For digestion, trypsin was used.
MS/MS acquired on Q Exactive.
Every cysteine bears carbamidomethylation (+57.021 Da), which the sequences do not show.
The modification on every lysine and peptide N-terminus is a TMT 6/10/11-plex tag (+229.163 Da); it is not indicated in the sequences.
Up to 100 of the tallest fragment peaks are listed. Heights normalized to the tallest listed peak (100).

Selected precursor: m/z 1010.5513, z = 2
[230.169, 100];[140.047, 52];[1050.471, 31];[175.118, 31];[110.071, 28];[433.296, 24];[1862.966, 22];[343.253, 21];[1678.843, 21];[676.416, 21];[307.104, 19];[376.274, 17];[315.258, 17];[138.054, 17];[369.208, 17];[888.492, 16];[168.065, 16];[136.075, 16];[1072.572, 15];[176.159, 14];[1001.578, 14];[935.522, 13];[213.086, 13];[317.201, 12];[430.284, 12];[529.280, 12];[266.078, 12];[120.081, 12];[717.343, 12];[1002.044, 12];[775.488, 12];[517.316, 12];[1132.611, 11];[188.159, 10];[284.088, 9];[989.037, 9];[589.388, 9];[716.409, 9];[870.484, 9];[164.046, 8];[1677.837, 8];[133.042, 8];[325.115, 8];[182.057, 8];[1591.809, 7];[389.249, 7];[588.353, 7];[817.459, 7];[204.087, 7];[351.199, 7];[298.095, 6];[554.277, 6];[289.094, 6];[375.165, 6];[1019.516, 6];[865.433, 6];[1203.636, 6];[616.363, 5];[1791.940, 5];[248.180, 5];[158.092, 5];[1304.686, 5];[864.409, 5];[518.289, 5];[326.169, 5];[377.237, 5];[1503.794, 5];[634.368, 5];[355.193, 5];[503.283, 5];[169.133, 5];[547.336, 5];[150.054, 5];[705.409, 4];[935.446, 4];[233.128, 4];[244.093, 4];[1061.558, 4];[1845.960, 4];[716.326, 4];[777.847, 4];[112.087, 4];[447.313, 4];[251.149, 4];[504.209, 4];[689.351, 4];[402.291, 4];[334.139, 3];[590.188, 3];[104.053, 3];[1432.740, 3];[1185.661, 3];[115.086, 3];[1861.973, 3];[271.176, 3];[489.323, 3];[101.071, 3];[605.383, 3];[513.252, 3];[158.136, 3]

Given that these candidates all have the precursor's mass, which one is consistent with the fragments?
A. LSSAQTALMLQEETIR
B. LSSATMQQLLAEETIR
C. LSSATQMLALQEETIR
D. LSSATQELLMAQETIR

Pick A, LSSAQTALMLQEETIR.

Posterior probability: 99%
Peak identities: 101.071 is imm(Q); 104.053 is imm(M); 112.087 is imm(R-NH3); 158.092 is y1-NH3+; 175.118 is y1+; 230.169 is tag ion; 271.176 is y2-NH3+; 315.258 is a1+; 343.253 is b1+; 389.249 is y3+; 402.291 is a2+; 430.284 is b2+; 489.323 is a3+; 517.316 is b3+; 518.289 is y4+; 588.353 is b4+; 716.409 is b5+; 817.459 is b6+; 870.484 is b7-H2O+; 888.492 is b7+; 1001.578 is b8+; 1019.516 is y8+; 1132.611 is b9+; 1203.636 is y10+; 1304.686 is y11+; 1432.740 is y12+; 1677.837 is y15+; 1845.960 is b15+